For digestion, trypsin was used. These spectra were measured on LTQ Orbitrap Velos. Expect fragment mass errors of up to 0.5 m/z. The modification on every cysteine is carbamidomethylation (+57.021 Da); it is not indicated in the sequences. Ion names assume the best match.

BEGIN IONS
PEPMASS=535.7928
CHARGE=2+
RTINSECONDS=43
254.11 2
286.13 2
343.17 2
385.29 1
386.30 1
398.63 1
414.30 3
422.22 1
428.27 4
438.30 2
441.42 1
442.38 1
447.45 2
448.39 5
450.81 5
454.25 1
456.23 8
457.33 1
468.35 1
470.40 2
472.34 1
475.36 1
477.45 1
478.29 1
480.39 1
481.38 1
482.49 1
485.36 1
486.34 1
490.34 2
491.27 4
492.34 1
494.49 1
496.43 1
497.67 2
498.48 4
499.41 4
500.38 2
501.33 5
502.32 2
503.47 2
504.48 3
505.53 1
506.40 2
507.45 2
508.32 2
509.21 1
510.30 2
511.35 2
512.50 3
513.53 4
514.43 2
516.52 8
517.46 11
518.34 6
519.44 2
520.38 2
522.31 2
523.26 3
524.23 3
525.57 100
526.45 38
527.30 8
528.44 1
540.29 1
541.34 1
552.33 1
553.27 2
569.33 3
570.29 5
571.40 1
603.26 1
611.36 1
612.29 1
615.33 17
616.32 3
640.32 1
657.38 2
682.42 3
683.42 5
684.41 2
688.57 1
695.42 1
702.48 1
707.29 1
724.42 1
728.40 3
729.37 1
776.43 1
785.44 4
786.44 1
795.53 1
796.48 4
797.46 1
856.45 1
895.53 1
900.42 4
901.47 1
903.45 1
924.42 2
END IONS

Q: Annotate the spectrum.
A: 615.33 [y6+]; 456.23 [b5+]; 570.29 [b6+]; 450.81 [y9++]; 501.33 [y5+]; 900.42 [y9+]; 428.27 [a5+]; 785.44 [y8+]; 616.32 [y6+ isotope]; 414.30 [y4+]; 728.40 [y7+]; 286.13 [b3+]; 924.42 [b10+]; 502.32 [y5+ isotope]; 457.33 [b5+ isotope]; 729.37 [y7+ isotope]; 786.44 [y8+ isotope]; 571.40 [b6+ isotope]; 901.47 [y9+ isotope]

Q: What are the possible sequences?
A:
1) GLDGINSPVAK | 99%